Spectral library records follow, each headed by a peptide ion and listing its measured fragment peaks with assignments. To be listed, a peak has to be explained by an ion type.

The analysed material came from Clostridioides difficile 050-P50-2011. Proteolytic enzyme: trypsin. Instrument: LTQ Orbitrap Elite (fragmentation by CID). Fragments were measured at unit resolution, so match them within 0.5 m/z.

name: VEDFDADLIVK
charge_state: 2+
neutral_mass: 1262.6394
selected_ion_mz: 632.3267
peak_list:
- {mz: 1035.6, intensity: 100, assignment: "y9"}
- {mz: 1036.6, intensity: 54, assignment: "y9 M+1"}
- {mz: 773.5, intensity: 36, assignment: "y7"}
- {mz: 920.7, intensity: 23, assignment: "y8"}
- {mz: 658.5, intensity: 23, assignment: "y6"}
- {mz: 344.2, intensity: 17, assignment: "b3"}
- {mz: 229.2, intensity: 17, assignment: "b2"}
- {mz: 606.3, intensity: 16, assignment: "b5"}
- {mz: 921.6, intensity: 13, assignment: "y8 M+1"}
- {mz: 1117.7, intensity: 13, assignment: "b10"}
- {mz: 587.5, intensity: 12, assignment: "y5"}
- {mz: 774.5, intensity: 11, assignment: "y7 M+1"}
- {mz: 1018.5, intensity: 8, assignment: "b9"}
- {mz: 1164.7, intensity: 7, assignment: "y10"}
- {mz: 905.5, intensity: 6, assignment: "b8"}
- {mz: 359.3, intensity: 6, assignment: "y3"}
- {mz: 463.4, intensity: 6, assignment: "a4"}
- {mz: 246.1, intensity: 6, assignment: "y2"}
- {mz: 659.5, intensity: 5, assignment: "y6 M+1"}
ID confidence: very high, 99%

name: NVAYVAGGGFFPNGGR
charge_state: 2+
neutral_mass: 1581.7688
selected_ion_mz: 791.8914
peak_list:
- {mz: 1036.6, intensity: 100, assignment: "y11"}
- {mz: 965.6, intensity: 95, assignment: "y10"}
- {mz: 1083.6, intensity: 88, assignment: "b11"}
- {mz: 500.3, intensity: 82, assignment: "y5"}
- {mz: 908.7, intensity: 64, assignment: "y9"}
- {mz: 782.8, intensity: 59, assignment: "precursor-H2O(2+)"}
- {mz: 732.3, intensity: 52, assignment: "b8"}
- {mz: 601.4, intensity: 49, assignment: "b6-NH3"}
- {mz: 1135.7, intensity: 48, assignment: "y12"}
- {mz: 647.3, intensity: 48, assignment: "y6"}
- {mz: 966.5, intensity: 44, assignment: "y10 M+1"}
- {mz: 936.6, intensity: 42, assignment: "b10"}
- {mz: 658.4, intensity: 41, assignment: "b7-NH3"}
- {mz: 1084.7, intensity: 36, assignment: "b11 M+1"}
- {mz: 851.5, intensity: 34, assignment: "y8"}
- {mz: 501.4, intensity: 33, assignment: "y5 M+1"}
- {mz: 715.4, intensity: 28, assignment: "b8-NH3"}
- {mz: 285.3, intensity: 26, assignment: "b3"}
- {mz: 403.2, intensity: 23, assignment: "y4"}
- {mz: 547.4, intensity: 23, assignment: "b5"}
- {mz: 530.4, intensity: 23, assignment: "b5-NH3"}
- {mz: 1065.7, intensity: 22, assignment: "b11-H2O"}
- {mz: 618.4, intensity: 21, assignment: "b6"}
ID confidence: very high, 99%

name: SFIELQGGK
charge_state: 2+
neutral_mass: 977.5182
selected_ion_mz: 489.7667
peak_list:
- {mz: 744.4, intensity: 100, assignment: "y7"}
- {mz: 480.4, intensity: 75, assignment: "precursor-H2O(2+)"}
- {mz: 631.4, intensity: 51, assignment: "y6"}
- {mz: 207.0, intensity: 39, assignment: "a2"}
- {mz: 745.5, intensity: 31, assignment: "y7 M+1"}
- {mz: 235.1, intensity: 28, assignment: "b2"}
- {mz: 348.2, intensity: 19, assignment: "b3"}
- {mz: 502.3, intensity: 16, assignment: "y5"}
- {mz: 389.3, intensity: 16, assignment: "y4"}
- {mz: 632.5, intensity: 16, assignment: "y6 M+1"}
- {mz: 590.3, intensity: 12, assignment: "b5"}
- {mz: 261.2, intensity: 11, assignment: "y3"}
- {mz: 718.4, intensity: 7, assignment: "b6"}
- {mz: 503.4, intensity: 6, assignment: "y5 M+1"}
- {mz: 701.5, intensity: 6, assignment: "b6-NH3"}
- {mz: 832.6, intensity: 6, assignment: "b8"}
- {mz: 390.2, intensity: 6, assignment: "y4 M+1"}
ID confidence: very high, 99%

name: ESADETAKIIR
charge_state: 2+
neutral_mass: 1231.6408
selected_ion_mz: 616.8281
peak_list:
- {mz: 607.7, intensity: 100, assignment: "precursor-H2O(2+)"}
- {mz: 529.4, intensity: 89, assignment: "y4"}
- {mz: 401.4, intensity: 60, assignment: "y3"}
- {mz: 288.2, intensity: 56, assignment: "b3 or y2"}
- {mz: 704.4, intensity: 42, assignment: "b7"}
- {mz: 945.5, intensity: 40, assignment: "y8 or b9"}
- {mz: 832.4, intensity: 35, assignment: "b8"}
- {mz: 1058.5, intensity: 35, assignment: "b10"}
- {mz: 1016.7, intensity: 26, assignment: "y9"}
- {mz: 1059.5, intensity: 26, assignment: "b10 M+1"}
- {mz: 1040.6, intensity: 22, assignment: "b10-H2O"}
- {mz: 473.5, intensity: 21, assignment: "y8(2+) or b9(2+)"}
- {mz: 509.0, intensity: 18, assignment: "y9(2+)"}
- {mz: 927.4, intensity: 15, assignment: "b9-H2O"}
ID confidence: very high, 99%

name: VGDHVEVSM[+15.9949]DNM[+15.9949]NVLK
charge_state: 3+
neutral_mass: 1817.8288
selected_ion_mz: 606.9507
peak_list:
- {mz: 780.6, intensity: 100, assignment: "b14(2+)"}
- {mz: 836.9, intensity: 58, assignment: "b15(2+)"}
- {mz: 849.5, intensity: 56, assignment: "y7"}
- {mz: 542.5, intensity: 48, assignment: "y9(2+)"}
- {mz: 823.6, intensity: 40, assignment: "b8"}
- {mz: 736.5, intensity: 40, assignment: "b7"}
- {mz: 498.9, intensity: 40, assignment: "y8(2+)"}
- {mz: 828.0, intensity: 30, assignment: "b15-H2O(2+)"}
- {mz: 637.2, intensity: 18, assignment: "b6"}
- {mz: 850.4, intensity: 17, assignment: "y7 M+1"}
- {mz: 737.5, intensity: 16, assignment: "b7 M+1"}
- {mz: 734.6, intensity: 16, assignment: "y6"}
- {mz: 260.3, intensity: 15, assignment: "y2"}
- {mz: 996.6, intensity: 10, assignment: "y8"}
- {mz: 409.4, intensity: 10, assignment: "b4"}
- {mz: 485.6, intensity: 10, assignment: "b9(2+)"}
- {mz: 473.4, intensity: 9, assignment: "y4"}
- {mz: 620.6, intensity: 9, assignment: "y5"}
- {mz: 731.0, intensity: 9, assignment: "b13(2+)"}
ID confidence: very high, 99%